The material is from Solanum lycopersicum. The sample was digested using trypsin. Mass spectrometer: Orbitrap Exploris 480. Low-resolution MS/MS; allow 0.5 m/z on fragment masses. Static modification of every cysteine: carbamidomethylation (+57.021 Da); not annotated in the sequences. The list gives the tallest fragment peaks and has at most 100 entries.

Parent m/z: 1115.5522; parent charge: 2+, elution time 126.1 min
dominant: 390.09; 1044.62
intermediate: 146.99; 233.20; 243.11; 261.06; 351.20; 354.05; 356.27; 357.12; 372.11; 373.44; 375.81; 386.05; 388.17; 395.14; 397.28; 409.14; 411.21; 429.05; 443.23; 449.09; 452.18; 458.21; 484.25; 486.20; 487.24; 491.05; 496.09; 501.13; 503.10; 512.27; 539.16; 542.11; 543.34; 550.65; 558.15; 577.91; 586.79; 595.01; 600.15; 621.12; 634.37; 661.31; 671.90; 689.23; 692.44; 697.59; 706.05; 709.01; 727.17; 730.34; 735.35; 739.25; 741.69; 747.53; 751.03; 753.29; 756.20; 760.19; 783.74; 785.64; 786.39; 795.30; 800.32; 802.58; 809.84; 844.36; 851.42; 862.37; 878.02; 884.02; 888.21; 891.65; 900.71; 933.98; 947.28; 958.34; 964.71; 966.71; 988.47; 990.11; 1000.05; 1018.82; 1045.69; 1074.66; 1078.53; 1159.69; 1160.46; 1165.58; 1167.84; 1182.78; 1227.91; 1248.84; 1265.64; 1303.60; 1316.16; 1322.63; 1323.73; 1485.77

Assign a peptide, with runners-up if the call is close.
MEELELYYDPAELFGGLLK, 0.99

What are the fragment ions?
146.99 y1 | 243.11 b2-H2O | 261.06 b2 | 356.27 y3-NH3 | 372.11 b3-H2O | 390.09 b3 | 487.24 y5 | 503.10 b4 | 634.37 y6 | 747.53 y7 | 1044.62 y10 | 1045.69 y10 isotope | 1159.69 y11 | 1322.63 y12 | 1323.73 y12 isotope | 1485.77 y13

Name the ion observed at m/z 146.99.
The peak at m/z 146.99 belongs to y1, i.e. the last residue (K), charge 1+.